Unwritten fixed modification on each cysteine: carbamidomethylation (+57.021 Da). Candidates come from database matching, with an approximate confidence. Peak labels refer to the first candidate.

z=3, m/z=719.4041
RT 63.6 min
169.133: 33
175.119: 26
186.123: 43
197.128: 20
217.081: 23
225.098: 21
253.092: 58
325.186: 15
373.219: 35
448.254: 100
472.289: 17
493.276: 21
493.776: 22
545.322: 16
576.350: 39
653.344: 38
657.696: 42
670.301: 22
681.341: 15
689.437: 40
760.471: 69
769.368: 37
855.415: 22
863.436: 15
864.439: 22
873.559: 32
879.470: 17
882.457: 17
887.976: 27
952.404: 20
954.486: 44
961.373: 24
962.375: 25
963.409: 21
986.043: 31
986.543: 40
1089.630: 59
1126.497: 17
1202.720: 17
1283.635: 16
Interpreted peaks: {"y4": 448.25, "y5": 576.35, "y6": 689.44, "y7": 760.47, "y8": 873.56, "y10": 1089.63, "y10^2": 545.32, "y11": 1202.72, "y16^2": 887.98, "y18^2": 986.04, "y18^3": 657.70, "b2": 186.12, "b8": 855.42, "b9": 954.49, "b12": 1283.64, "y16-NH3^2": 879.47, "b5-NH3": 493.28, "internal PV-CO": 169.13, "internal PV": 197.13, "internal TD": 217.08, "internal PVQ": 325.19, "internal PVQETD": 670.30, "y18^2 13C": 986.54}
Rank 1: GKPVQETDVISELALKPGFK
Reliability: near certain
Chemical formula: C98H162N24O30; Calculated mass: 2155.1889 Da; Precursor error: +0.7 ppm; Cleavages seen: 10 of 19; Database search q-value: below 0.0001; From protein: Ubiquitin-like domain-containing CTD phosphatase 1 (100114521, A0A7M7GI27); Stretches of unproven order: G1-K2, P3-V4, Q5-D8, S11-E12, P17-K20

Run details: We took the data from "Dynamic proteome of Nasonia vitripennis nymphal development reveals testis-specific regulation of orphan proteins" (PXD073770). Sample source (organism): Nasonia vitripennis. Proteolysis was carried out with trypsin. The experiment used Q Exactive HF as its mass spectrometer.